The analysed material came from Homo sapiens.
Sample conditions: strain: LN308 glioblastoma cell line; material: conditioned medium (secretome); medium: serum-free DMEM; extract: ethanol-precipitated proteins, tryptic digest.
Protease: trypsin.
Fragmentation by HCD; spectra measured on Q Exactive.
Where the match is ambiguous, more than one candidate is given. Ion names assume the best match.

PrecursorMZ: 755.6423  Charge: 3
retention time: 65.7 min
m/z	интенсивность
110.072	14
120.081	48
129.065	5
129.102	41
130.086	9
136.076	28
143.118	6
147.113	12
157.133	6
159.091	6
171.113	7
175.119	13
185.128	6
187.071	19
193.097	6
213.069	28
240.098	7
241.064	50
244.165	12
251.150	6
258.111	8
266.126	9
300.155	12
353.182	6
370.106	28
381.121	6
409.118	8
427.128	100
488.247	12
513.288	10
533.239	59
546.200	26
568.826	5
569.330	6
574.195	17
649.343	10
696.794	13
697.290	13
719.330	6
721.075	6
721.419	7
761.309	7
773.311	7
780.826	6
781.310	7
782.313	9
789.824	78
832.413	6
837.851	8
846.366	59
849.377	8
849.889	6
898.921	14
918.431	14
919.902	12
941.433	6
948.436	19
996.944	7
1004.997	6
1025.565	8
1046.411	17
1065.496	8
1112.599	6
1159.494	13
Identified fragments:
- 147.11: y1
- 533.24: y4
- 941.43: y7
- 696.79: y10 2+
- 761.31: y11 2+
- 789.82: y12 2+
- 846.37: y13 2+
- 919.90: y14 2+
- 241.06: b2
- 370.11: b3
- 427.13: b4
- 574.20: b5
- 129.10: y1-H2O
- 130.09: y1-NH3
- 780.83: y12-H2O 2+
- 781.31: y12-NH3 2+
- 837.85: y13-NH3 2+
- 409.12: b4-H2O
- 213.07: a2
- 546.20: a5
- 143.12: int. LG-CO
- 171.11: int. LG
- 187.07: int. EG
- 266.13: int. QH
- 300.16: int. LGE
- 110.07: immonium H
- 120.08: immonium F
- 136.08: immonium Y
- 697.29: y10 2+ isotope
First choice: C[Pyro-carbamidomethyl]PEGFLGEYC[Carbamidomethyl]QHRDPC[Carbamidomethyl]EK (confidence 0.75)